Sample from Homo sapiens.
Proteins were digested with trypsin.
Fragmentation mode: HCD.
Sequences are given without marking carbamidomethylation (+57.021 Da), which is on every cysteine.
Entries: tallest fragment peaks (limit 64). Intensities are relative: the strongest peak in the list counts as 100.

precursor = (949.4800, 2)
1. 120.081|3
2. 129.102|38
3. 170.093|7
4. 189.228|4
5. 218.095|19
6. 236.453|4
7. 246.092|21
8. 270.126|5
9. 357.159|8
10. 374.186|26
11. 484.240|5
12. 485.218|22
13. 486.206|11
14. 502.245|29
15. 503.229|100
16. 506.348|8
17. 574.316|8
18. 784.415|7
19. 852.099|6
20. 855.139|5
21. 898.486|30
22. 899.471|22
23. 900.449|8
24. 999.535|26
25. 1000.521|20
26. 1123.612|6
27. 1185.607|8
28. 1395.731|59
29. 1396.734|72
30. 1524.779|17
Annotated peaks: y(5) 574.316 | y(8) +PVQ 898.486 | y(9) +T 999.535 | y(11) +AD 1185.607 | y(13) +PL 1395.731 | y(14) +Q[Deamidated] 1524.779 | b(2) +NM 246.092 | b(3) +K 374.186 | b(4) +Q[Deamidated] 503.229 | b(7) +PLA 784.415 | b(3)-NH3 357.159 | b(4)-H2O 485.218 | b(4)-NH3 486.206 | a(2) 218.095 | y(13) isotope 1396.734
Proposed peptides: {"NMKQ[Deamidated]PLADTPVQGGVWR": "high"}
Mods: deamidation on Q4; Molecular formula: C83H132N24O25S; Precursor mass error: -3.2 ppm; Explained intensity: 72%; Cleavages seen: 8 of 16; From protein: Diphthine methyltransferase (DPH7, Q9BTV6); Location: 271-287; Observed mass: 1896.945 Da; Order not fixed by the main ion series: N1-M2, P5-L6, P10-Q12, G13-R17